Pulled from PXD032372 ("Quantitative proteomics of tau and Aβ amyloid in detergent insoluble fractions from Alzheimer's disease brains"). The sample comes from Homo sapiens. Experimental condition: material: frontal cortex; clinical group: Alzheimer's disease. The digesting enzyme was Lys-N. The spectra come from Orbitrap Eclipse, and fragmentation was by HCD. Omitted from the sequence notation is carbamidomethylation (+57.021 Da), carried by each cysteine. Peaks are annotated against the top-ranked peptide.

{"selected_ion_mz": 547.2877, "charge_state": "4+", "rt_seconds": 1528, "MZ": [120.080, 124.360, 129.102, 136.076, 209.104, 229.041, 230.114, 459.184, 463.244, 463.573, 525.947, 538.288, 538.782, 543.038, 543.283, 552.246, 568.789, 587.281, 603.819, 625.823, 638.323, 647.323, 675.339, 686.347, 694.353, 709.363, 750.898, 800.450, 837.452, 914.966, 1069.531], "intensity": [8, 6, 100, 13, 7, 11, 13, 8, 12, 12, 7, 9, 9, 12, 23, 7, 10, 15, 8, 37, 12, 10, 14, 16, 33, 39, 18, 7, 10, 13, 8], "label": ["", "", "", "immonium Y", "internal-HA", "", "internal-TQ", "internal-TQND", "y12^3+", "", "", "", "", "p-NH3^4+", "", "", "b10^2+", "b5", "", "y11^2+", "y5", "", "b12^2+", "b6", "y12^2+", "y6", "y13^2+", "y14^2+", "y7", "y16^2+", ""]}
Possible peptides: {"KTQNDVLHAENVKAGRDKY": 0.99}
Calculated mass: 2185.1240 Da
Error: -1.0 ppm
Intensity explained: 57%
From protein: Radixin (RDX, P35241)
Protein positions: 544-562
Precursor neutral mass: 2185.122 Da
Order not shown by the fragments: K1-Q3, N4-D5, A9-E10, N11-V12, G15-Y19